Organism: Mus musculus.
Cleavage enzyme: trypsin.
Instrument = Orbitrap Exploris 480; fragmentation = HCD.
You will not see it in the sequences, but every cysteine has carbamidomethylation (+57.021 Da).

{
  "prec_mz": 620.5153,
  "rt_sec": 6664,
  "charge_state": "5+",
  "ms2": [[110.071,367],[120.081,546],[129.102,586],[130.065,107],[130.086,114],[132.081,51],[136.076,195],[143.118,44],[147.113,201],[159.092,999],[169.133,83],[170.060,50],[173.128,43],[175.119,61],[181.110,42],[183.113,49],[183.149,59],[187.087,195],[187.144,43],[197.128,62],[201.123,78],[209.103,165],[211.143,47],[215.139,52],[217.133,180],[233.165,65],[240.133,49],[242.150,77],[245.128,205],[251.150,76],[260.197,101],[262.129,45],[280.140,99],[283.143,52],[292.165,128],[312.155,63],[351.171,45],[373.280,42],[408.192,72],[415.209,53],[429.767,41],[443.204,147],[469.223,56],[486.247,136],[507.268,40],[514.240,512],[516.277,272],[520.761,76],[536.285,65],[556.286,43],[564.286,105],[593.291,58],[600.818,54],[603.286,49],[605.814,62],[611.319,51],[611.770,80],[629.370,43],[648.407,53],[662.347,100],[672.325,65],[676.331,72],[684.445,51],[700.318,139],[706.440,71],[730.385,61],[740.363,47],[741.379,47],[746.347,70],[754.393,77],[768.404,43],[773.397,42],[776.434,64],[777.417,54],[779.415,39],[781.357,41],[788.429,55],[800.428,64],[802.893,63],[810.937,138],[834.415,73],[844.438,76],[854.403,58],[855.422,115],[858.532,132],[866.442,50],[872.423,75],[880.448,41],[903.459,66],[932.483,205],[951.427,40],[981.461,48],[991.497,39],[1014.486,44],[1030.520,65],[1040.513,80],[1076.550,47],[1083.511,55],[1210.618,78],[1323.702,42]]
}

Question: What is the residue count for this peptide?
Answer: The peptide is 27 residues long.

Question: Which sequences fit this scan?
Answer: HAAYAWPFYKPVDASALGLHDYHDIIK - 99%

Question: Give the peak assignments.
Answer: H immonium = 110.071, F immonium = 120.081, y1-H2O+ = 129.102, y1-NH3+ = 130.086, Y immonium = 136.076, y1+ = 147.113, W immonium = 159.092, int PV-CO = 169.133, a2+ = 181.110, y3++ = 187.144, int PV = 197.128, b2+ = 209.103, int PF-CO = 217.133, int ALG = 242.150, int PF = 245.128, int LH = 251.150, y2+ = 260.197, b3-H2O+ = 262.129, b3+ = 280.140, int YK = 292.165, int PVD = 312.155, y3+ = 373.280, int PFY = 408.192, a4+ = 415.209, b4+ = 443.204, a5+ = 486.247, b5+ = 514.240, y8++ = 520.761, int PFYK = 536.285, y10++ = 605.814, a6+ = 672.325, b6+ = 700.318, y6+ = 788.429, y15++ = 834.415, y7+ = 903.459, y17++ = 932.483, y8+ = 1040.513, y10+ = 1210.618, y11+ = 1323.702

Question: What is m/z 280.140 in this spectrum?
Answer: m/z 280.140 represents b3+, namely the first 3 residues (HAA), charge 1+.

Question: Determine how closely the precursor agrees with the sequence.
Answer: The deviation from the calculated m/z of 620.5163 is -1.6 ppm.

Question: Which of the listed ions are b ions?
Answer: b2, b3, b4, b5 and b6.